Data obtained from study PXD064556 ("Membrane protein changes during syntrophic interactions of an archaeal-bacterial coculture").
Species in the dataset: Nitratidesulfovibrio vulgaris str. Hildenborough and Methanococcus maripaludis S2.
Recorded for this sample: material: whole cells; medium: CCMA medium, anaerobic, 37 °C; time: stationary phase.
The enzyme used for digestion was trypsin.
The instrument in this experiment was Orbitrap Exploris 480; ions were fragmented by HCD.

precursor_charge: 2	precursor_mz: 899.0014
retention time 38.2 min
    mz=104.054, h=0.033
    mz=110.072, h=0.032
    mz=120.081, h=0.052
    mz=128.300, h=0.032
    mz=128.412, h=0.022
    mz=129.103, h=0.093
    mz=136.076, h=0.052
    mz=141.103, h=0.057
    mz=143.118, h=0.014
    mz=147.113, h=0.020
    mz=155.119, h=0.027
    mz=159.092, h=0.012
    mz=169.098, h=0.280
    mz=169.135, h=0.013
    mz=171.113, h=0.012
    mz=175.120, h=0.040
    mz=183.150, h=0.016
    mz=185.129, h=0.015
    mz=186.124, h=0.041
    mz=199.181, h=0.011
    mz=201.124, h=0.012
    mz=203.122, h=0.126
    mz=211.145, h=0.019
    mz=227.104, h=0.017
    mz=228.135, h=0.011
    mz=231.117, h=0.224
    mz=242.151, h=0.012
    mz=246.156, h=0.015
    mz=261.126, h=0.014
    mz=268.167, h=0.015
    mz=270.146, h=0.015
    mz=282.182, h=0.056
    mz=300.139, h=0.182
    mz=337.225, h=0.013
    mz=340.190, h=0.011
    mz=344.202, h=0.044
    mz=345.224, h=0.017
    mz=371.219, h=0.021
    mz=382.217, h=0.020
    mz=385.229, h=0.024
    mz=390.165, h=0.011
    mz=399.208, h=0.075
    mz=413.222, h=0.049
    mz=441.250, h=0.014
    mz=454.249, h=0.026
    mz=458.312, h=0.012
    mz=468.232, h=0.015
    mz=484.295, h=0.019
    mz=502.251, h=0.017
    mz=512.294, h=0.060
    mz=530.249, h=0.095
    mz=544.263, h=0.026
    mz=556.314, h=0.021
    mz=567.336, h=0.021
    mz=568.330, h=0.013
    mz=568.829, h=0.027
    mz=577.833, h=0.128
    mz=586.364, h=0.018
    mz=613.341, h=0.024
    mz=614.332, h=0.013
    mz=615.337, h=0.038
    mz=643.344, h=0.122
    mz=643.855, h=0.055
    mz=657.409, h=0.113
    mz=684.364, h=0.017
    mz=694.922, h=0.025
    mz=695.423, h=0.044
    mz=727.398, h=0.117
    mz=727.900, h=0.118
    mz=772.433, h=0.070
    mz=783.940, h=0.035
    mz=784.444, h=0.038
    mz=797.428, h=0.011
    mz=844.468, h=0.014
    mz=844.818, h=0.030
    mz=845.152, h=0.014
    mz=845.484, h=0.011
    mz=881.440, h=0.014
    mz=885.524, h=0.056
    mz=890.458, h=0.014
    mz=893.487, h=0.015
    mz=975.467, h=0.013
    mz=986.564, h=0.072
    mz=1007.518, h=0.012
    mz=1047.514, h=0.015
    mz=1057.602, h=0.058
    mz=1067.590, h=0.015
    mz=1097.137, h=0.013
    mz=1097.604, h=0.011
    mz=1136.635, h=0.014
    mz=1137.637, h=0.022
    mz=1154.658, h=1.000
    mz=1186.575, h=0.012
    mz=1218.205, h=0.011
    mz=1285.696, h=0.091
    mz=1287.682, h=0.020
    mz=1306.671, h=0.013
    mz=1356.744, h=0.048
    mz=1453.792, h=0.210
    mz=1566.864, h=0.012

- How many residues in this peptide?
  Peptide length = 17 residues.

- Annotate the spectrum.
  {"y1 +R": 175.120, "y2 +A": 246.156, "y3 +V": 345.224, "y4 +I": 458.312, "y5 +Q": 586.364, "y6 +A": 657.409, "y7 +D": 772.433, "y8 +L": 885.524, "y9 +T": 986.564, "y10 +A": 1057.602, "y11 +P": 1154.658, "y11^2": 577.833, "y12 +M": 1285.696, "y12^2": 643.344, "y13 +A": 1356.744, "y14 +P": 1453.792, "y14^2": 727.398, "y15 +L": 1566.864, "y15^2": 783.940, "b2 +VM": 231.117, "b3 +L": 344.202, "b4 +P": 441.250, "b5 +A": 512.294, "y11-18": 1136.635, "y11-17": 1137.637, "y11-18^2": 568.829, "a2": 203.122, "a5": 484.295, "internal-PA-28": 141.103, "internal-VA-28": 143.118, "internal-PA": 169.098, "internal-VA": 171.113, "internal-LP-28": 183.150, "internal-LP": 211.145, "internal-QI": 242.151, "internal-PAT": 270.146, "internal-LPA": 282.182, "internal-PAM": 300.139, "internal-MLPA": 413.222, "internal-PAMPA": 468.232, "M immonium": 104.054, "y14^2 isotope": 727.900, "y15^2 isotope": 784.444}

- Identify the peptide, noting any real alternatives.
  VMLPAMPATLDAQIVAR
Probability: 99%

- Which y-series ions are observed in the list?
  y1, y2, y3, y4, y5, y6, y7, y8, y9, y10, y11, y12, y13, y14 and y15.

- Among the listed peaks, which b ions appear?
  b2, b3, b4 and b5.

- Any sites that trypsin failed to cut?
  No missed sites.

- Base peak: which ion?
  For m/z 1154.658, the assignment is y11: the last 11 residues (PATLDAQIVAR), charge 1+.